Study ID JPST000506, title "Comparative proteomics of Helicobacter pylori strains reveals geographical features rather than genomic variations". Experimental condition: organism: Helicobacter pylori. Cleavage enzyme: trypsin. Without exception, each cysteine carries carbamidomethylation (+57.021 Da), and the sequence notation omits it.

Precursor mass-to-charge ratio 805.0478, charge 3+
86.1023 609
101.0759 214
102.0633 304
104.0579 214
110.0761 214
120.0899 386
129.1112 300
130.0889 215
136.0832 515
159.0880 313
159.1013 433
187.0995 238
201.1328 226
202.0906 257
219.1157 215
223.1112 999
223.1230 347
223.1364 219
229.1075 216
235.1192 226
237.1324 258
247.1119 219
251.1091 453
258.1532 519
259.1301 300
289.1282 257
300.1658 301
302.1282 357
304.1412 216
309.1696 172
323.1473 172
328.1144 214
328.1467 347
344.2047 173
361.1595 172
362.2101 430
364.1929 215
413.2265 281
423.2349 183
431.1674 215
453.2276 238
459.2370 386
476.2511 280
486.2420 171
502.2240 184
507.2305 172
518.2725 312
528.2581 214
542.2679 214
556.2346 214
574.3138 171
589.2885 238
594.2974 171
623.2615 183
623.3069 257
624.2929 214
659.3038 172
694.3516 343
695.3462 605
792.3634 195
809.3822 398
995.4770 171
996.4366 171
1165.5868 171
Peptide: SYISTYGLEFSGLWDAFNSQK (prob. 0.90)
Formula: C112H157N25O35
Theoretical neutral mass: 2412.1274 Da
Precursor error: -2.4 ppm
Matched intensity: 26%
Fragment annotation:
mz,ion
130.0889,y1-NH3
223.1112,a2
251.1091,b2
258.1532,y2-NH3
362.2101,y3
364.1929,b3
476.2511,y4
623.3069,y5
694.3516,y6
792.3634,y7-NH3
809.3822,y7
995.4770,y8
1165.5868,y10